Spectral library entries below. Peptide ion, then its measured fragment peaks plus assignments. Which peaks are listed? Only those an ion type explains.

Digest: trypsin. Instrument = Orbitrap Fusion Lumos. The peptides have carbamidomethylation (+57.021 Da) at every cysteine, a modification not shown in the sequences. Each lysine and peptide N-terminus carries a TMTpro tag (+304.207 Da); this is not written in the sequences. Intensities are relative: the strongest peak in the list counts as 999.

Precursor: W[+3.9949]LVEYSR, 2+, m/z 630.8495
245.124	307	y2-17
262.151	226	y2
305.214	452	intact tag
408.187	319	y3-17
425.213	999	y3
495.287	573	b1
554.255	224	y4
580.378	173	a2
608.373	688	b2
621.844	226	precursor-18^2
653.322	254	y5
707.443	516	b3
766.404	357	y6
836.484	816	b4
Chance of being right: 90%